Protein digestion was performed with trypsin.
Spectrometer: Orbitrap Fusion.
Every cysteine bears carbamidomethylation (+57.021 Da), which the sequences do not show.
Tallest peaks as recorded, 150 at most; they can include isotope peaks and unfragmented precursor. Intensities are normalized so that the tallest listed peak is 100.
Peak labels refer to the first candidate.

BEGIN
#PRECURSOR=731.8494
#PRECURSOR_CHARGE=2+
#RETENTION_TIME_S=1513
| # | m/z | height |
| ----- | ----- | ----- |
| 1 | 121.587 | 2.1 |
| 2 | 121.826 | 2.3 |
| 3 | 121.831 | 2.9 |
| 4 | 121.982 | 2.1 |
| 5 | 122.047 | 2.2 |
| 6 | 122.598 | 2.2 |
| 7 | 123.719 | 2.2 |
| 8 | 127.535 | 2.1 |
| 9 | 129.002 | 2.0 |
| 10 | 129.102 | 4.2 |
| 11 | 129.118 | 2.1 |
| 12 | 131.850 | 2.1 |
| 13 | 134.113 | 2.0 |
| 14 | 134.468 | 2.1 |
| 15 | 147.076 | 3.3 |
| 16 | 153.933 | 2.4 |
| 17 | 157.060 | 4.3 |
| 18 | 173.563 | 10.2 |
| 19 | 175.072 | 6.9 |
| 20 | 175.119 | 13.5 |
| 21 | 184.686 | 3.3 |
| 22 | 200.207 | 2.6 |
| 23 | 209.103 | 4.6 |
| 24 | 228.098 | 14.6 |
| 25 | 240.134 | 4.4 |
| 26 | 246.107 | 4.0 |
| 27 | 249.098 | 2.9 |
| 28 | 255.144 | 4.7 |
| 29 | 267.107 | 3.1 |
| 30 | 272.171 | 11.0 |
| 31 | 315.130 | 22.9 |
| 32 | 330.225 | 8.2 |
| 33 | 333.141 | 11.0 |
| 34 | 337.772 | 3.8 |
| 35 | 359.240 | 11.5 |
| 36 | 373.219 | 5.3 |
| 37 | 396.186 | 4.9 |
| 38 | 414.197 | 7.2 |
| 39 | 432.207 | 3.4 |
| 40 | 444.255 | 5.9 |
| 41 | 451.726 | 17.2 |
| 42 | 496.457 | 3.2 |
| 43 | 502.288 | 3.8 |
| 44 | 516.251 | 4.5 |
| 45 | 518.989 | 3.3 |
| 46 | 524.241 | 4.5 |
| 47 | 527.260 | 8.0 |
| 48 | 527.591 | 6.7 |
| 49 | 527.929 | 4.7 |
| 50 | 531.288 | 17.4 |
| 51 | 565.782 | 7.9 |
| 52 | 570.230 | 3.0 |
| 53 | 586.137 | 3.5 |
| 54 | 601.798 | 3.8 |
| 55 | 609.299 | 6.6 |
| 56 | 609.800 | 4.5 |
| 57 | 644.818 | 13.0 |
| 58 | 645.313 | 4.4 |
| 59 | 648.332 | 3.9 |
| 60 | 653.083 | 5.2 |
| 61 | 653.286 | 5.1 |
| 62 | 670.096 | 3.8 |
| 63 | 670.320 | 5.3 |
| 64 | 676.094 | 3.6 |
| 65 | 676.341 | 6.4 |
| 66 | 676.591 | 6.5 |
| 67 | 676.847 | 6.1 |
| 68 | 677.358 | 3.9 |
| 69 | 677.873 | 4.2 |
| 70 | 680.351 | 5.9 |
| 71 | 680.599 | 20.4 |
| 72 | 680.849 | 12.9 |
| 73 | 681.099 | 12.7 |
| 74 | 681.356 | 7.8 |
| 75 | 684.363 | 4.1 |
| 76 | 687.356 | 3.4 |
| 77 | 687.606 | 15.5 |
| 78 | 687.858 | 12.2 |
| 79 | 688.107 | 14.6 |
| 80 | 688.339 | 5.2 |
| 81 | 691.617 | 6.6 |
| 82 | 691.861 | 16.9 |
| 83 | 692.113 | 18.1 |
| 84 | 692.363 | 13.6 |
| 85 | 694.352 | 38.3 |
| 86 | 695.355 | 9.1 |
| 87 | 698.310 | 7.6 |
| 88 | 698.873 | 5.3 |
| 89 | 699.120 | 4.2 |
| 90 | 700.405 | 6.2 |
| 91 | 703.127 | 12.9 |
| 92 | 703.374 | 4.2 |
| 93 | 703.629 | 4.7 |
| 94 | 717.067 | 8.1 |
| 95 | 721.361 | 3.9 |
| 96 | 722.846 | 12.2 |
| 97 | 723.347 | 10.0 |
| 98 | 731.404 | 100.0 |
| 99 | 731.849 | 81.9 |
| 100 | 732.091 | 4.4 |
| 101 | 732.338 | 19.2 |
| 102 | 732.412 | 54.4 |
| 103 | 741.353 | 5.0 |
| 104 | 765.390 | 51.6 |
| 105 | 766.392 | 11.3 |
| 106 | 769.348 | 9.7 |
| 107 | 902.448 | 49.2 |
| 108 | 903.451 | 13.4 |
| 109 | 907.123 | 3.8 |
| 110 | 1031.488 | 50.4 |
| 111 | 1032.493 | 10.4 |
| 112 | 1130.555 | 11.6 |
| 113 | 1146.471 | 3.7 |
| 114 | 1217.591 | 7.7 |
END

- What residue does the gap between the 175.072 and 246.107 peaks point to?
  A difference of 71.035 is observed; it matches alanine (A), residue mass 71.037.

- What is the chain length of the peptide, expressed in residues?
  Its length is 14 residues.

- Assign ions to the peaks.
  y1 175.119
y2 272.171
y3 373.219
y4 444.255
y5 531.288
y6 694.352
y7 765.390
y8 902.448
y8^2 451.726
y9 1031.488
y9^2 516.251
y10 1130.555
y10^2 565.782
y11 1217.591
y11^2 609.299
y12^2 644.818
y13^2 688.339
b2 175.072
b3 246.107
b4 333.141
b5 432.207
b7 698.310
b8 769.348
y2-17 255.144
y6-18 676.341
b2-18 157.060
b3-18 228.098
b4-18 315.130
b5-18 414.197
a2 147.076
a8 741.353
p-18^2 722.846
p^2 731.849
int HA 209.103
int EH-18 249.098
int EH 267.107
y11^2+i 609.800
y6+i 695.355
p-18^2+i 723.347
y7+i 766.392
y8+i 903.451
y9+i 1032.493

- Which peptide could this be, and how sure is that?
  * SSASVEHAYSATPR (prob. 0.99)

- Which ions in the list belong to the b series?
  b2, b3, b4, b5, b7 and b8.

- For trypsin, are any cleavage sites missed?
  There are none.